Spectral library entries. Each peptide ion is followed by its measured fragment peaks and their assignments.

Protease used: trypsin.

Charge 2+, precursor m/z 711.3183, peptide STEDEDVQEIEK
102.055 : 50.0 <imm E>
116.071 : 47.9
127.086 : 32.4
129.098 : 91.6
130.071 : 25.6
143.086 : 61.3
147.105 : 41.6
155.082 : 29.4
161.092 : 54.7 <a2>
171.078 : 91.0 <b2-H2O>
187.089 : 21.4
189.088 : 57.2 <b2>
201.124 : 16.1
203.103 : 16.2
217.100 : 22.1
219.136 : 32.1
227.067 : 16.1
244.124 : 32.2
258.129 : 35.8
276.155 : 27.3 <y2>
300.123 : 35.9 <b3-H2O>
314.172 : 22.3
389.241 : 24.8 <y3>
471.167 : 18.3
518.285 : 31.7 <y4>
629.317 : 27.6 <y5-NH3>
646.341 : 50.7 <y5>
683.338 : 19.9
693.308 : 28.5
716.269 : 17.6
745.411 : 40.9 <y6>
860.438 : 65.3 <y7>
971.467 : 16.4 <y8-H2O>
989.478 : 53.5 <y8>
995.476 : 18.3
1052.499 : 18.8
1104.507 : 100.0 <y9>
1215.545 : 19.8 <y10-H2O>
1233.548 : 63.2 <y10>
1402.672 : 24.5
Confidence: 0.99

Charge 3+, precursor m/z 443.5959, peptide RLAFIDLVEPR
120.081 : 32.9 <imm F>
129.102 : 45.5
143.081 : 15.6
149.074 : 22.9
151.075 : 23.7
156.118 : 31.6
170.118 : 27.6
174.156 : 33.9
184.134 : 30.5
201.124 : 25.5
202.122 : 15.3
221.085 : 21.1
225.115 : 18.1
239.096 : 20.4
249.143 : 17.7
272.172 : 71.1 <y2>
343.696 : 15.6
344.195 : 19.3
351.196 : 29.6
355.258 : 19.3
359.028 : 19.5
369.207 : 50.6
373.256 : 56.0
379.190 : 34.4
391.222 : 16.4
397.203 : 100.0
401.214 : 20.7 <y3>
409.222 : 39.3
415.213 : 14.1
425.198 : 54.0
460.301 : 21.3 <a4>
488.299 : 70.8 <b4>
493.257 : 12.6
500.283 : 50.4 <y4>
523.262 : 21.4
601.383 : 14.2 <b5>
613.371 : 15.6 <y5>
628.318 : 16.3
716.406 : 91.2 <b6>
728.394 : 39.3 <y6>
Confidence: 0.99

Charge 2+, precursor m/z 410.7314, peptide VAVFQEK
101.071 : 9.5 <imm Q>
120.080 : 14.2 <imm F>
129.102 : 14.4 <y1-H2O>
133.076 : 5.5
136.075 : 3.4
143.118 : 88.4 <a2>
147.113 : 7.1 <y1>
155.081 : 2.4
165.090 : 7.6
171.113 : 59.1 <b2>
182.081 : 2.7
212.105 : 1.6
219.149 : 7.0 <int VF-CO>
225.160 : 4.0
227.152 : 1.3
230.113 : 1.7
240.116 : 6.4
244.166 : 1.3
247.143 : 6.4 <int VF>
258.128 : 23.6
270.182 : 2.9 <b3>
276.146 : 26.5 <y4²⁺>
318.183 : 2.4 <int AVF>
325.678 : 3.0 <y5²⁺>
335.206 : 3.4
368.192 : 3.8
375.203 : 9.6 <int VFQ>
387.188 : 23.9 <y3-NH3>
404.209 : 20.2 <y3>
435.224 : 3.2
446.239 : 4.5 <int AVFQ>
504.238 : 4.9
551.282 : 81.3 <y4>
575.282 : 4.9
633.321 : 2.5 <y5-NH3>
650.350 : 100.0 <y5>
721.388 : 94.4 <y6>
764.442 : 3.5
818.484 : 4.2
Confidence: 0.98